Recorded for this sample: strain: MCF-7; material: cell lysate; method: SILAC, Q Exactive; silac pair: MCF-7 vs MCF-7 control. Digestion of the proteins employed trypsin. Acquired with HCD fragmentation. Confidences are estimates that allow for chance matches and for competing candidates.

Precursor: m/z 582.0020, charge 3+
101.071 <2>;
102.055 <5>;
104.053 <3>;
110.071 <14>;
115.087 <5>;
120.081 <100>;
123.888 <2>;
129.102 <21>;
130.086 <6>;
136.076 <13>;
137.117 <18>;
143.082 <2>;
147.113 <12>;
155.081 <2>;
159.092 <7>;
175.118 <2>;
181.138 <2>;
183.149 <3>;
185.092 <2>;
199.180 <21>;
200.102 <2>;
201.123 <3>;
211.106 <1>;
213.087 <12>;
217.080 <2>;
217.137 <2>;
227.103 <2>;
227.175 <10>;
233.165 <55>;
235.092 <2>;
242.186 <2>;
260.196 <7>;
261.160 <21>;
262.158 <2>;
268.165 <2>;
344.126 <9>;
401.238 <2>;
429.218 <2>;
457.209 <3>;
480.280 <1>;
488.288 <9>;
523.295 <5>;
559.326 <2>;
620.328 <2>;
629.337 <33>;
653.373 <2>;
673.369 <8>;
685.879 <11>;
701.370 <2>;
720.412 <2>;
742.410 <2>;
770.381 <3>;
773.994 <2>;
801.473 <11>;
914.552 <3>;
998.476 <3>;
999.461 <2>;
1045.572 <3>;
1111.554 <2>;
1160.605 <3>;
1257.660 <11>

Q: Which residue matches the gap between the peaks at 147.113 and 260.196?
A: The step is 113.083; leucine or isoleucine (L/I) has residue mass 113.084 and matches it.

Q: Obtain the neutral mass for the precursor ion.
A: 1742.984 Da, found by subtracting 1.00728 from the m/z and multiplying the difference by 3.

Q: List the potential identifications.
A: FLILPDMLKNAPMLK
Confidence: 0.99

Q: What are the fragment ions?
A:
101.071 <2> unknown;
102.055 <5> unknown;
104.053 <3> imm(M);
110.071 <14> unknown;
115.087 <5> unknown;
120.081 <100> imm(F);
123.888 <2> unknown;
129.102 <21> y1-H2O;
130.086 <6> y1-NH3;
136.076 <13> unknown;
137.117 <18> unknown;
143.082 <2> unknown;
147.113 <12> y1;
155.081 <2> unknown;
159.092 <7> unknown;
175.118 <2> unknown;
181.138 <2> unknown;
183.149 <3> unknown;
185.092 <2> int(PD-CO);
199.180 <21> int(LI-CO);
200.102 <2> unknown;
201.123 <3> unknown;
211.106 <1> unknown;
213.087 <12> int(PD);
217.080 <2> unknown;
217.137 <2> unknown;
227.103 <2> unknown;
227.175 <10> int(LI);
233.165 <55> a2;
235.092 <2> unknown;
242.186 <2> y2-H2O;
260.196 <7> y2;
261.160 <21> b2;
262.158 <2> unknown;
268.165 <2> unknown;
344.126 <9> int(PDM);
401.238 <2> y7^2+;
429.218 <2> unknown;
457.209 <3> int(LPDM);
480.280 <1> unknown;
488.288 <9> y4;
523.295 <5> y9^2+;
559.326 <2> y5;
620.328 <2> y11-H2O^2+;
629.337 <33> y11^2+;
653.373 <2> unknown;
673.369 <8> y6;
685.879 <11> y12^2+;
701.370 <2> unknown;
720.412 <2> unknown;
742.410 <2> y13^2+;
770.381 <3> unknown;
773.994 <2> unknown;
801.473 <11> y7;
914.552 <3> y8;
998.476 <3> unknown;
999.461 <2> unknown;
1045.572 <3> y9;
1111.554 <2> unknown;
1160.605 <3> y10;
1257.660 <11> y11

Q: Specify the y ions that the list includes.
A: y1, y2, y4, y5, y6, y7, y8, y9, y10, y11, y12 and y13.

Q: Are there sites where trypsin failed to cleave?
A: 1 (after K9).

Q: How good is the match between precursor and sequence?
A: The expected m/z is 582.0015, making the error +0.8 ppm.